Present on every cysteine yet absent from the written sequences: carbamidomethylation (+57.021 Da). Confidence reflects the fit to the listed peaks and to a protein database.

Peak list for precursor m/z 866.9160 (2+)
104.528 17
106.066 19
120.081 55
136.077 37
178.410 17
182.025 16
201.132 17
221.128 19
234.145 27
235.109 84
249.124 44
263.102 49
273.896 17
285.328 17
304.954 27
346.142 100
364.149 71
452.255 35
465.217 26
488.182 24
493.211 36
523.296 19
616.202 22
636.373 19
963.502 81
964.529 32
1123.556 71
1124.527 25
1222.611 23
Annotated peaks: y2 +SK = 234.15; y4 +AF = 452.26; y5 +A = 523.30; y6 +I = 636.37; y9 +PTE = 963.50; y10 +C = 1123.56; y11 +V = 1222.61; b2 +DF = 263.10; b3 +T = 364.15; b3-H2O = 346.14; b4-H2O = 493.21; a2 = 235.11; FT-CO internal = 221.13; FT internal = 249.12; CPTE internal = 488.18; immonium F = 120.08
Top hit: DFTFVCPTEIAAFSK, confident, 99%
Mods: only the fixed ones; Elemental formula: C80H117N17O24S; Mass error: -0.2 ppm; Matched intensity: 73%; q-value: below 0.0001; From protein: Alkyl hydroperoxide reductase C (ahpC, P9WQB7); Residues: 56-70; Organism: Mycobacterium tuberculosis; Precursor neutral mass: 1731.817 Da

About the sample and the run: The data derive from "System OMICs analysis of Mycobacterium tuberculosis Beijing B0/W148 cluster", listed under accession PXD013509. The origin of the sample is Mycobacterium tuberculosis. The enzyme used for digestion was trypsin. The instrument used was Q Exactive.